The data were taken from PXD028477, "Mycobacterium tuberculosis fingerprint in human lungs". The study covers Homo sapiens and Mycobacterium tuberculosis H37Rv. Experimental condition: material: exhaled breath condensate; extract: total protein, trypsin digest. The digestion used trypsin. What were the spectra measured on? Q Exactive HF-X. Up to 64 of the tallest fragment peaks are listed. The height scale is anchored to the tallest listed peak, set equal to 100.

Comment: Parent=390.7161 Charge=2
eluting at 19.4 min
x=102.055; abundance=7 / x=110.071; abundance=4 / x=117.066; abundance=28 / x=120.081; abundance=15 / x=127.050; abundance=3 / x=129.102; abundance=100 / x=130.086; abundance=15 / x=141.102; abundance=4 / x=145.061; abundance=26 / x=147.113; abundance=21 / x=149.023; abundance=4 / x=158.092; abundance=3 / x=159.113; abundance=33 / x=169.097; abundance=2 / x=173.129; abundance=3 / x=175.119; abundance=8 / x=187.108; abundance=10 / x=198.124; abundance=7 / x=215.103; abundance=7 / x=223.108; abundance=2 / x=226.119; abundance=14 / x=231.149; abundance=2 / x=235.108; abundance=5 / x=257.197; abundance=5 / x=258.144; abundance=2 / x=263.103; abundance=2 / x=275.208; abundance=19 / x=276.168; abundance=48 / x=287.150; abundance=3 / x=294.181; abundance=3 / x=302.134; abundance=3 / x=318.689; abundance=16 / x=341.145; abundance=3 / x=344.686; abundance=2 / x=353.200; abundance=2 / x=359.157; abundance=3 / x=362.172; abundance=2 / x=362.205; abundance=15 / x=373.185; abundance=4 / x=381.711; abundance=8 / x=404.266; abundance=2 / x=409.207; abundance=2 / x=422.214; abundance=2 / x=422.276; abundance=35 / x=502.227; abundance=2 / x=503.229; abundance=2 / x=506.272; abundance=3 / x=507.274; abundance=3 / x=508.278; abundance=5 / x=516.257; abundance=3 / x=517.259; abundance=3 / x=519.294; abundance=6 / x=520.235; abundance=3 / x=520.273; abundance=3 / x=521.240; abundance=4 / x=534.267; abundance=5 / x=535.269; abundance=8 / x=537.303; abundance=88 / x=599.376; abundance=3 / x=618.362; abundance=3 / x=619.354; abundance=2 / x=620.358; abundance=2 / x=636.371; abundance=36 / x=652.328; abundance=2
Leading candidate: GSVDFKK [99%]
Mods: none
Backbone bonds with an ion: 6 of 6
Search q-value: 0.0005
Species: Homo sapiens
Measured neutral mass: 779.418 Da
Peptide ends: one end was not made by the enzyme
Explained peaks: y1 147.113, y2 275.208, y3 422.276, y4 537.303, y5 636.371, y5++ 318.689, y6++ 362.205, b2 145.061, b4 359.157, y1-H2O 129.102, y1-NH3 130.086, y2-H2O 257.197, y3-H2O 404.266, y4-H2O 519.294, y4-NH3 520.273, y5-H2O 618.362, y6-H2O++ 353.200, b2-H2O 127.050, b3-H2O 226.119, b4-H2O 341.145, a2 117.066, precursor-H2O++ 381.711, int(SV-CO) 159.113, int(SV-H2O) 169.097, int(SV) 187.108, int(VD) 215.103, int(DF-CO) 235.108, int(DF) 263.103, int(FK) 276.168, int(SVD) 302.134, int(VDF) 362.172, imm F 120.081